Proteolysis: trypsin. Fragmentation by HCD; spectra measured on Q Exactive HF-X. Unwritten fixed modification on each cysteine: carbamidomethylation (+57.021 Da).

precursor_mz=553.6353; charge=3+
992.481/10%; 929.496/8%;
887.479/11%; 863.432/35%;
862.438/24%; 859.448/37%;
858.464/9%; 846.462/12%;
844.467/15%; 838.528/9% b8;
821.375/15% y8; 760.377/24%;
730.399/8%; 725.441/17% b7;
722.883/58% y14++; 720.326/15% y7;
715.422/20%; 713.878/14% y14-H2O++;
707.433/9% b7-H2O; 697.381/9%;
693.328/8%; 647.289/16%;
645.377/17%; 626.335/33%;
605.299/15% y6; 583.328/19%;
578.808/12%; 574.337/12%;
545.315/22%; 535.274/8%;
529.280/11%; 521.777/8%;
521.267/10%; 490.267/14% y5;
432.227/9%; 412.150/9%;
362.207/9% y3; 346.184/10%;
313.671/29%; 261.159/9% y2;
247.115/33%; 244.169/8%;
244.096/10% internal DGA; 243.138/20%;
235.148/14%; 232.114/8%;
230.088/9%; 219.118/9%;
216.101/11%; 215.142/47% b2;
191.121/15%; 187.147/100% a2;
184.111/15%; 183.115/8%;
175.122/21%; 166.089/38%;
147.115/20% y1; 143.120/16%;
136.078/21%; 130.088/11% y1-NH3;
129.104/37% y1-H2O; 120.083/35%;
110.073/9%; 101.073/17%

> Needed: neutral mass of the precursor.
By the relation M = (m/z − 1.00728) × 3, M is 1657.884 Da.

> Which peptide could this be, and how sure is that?
TIVRPGTLTDDGATNK (99%)

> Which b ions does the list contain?
b2, b7 and b8.

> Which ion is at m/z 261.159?
It is y2 at m/z 261.159: the last 2 residues (NK), charge 1+.

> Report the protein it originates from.
NAD(P)-dependent oxidoreductase (BTBSAS_160032, A0A1D2K1K0, Brochothrix thermosphacta), residues 145 to 160.

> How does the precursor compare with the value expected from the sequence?
The error is +12.4 ppm relative to the theoretical m/z of 553.6284.